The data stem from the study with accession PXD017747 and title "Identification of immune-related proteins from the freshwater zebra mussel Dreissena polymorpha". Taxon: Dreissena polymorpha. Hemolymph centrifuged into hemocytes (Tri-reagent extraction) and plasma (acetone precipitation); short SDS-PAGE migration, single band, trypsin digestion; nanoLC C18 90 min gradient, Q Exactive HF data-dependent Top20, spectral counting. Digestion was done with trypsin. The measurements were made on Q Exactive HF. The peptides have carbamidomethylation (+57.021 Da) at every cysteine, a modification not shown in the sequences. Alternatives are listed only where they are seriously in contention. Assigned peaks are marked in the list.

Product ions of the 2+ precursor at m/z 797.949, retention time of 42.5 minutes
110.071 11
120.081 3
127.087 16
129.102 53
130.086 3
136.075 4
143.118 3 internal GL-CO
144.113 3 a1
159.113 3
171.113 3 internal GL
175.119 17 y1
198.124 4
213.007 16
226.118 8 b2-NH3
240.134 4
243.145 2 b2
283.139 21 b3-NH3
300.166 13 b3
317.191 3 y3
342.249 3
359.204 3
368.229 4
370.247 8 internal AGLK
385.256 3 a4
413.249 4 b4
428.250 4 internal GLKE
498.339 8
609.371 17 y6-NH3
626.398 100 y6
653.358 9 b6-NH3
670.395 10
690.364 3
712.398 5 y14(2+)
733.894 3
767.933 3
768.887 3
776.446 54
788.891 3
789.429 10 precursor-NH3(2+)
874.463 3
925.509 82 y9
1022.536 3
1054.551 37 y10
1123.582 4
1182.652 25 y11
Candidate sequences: {"K(+43.01)AGLKEPSDPLVAAR": "90%"}
PTMs: carbamylation on K1; Monoisotopic mass: 1593.8839 Da; Bond coverage: 9 of 14; Neutral mass: 1593.883 Da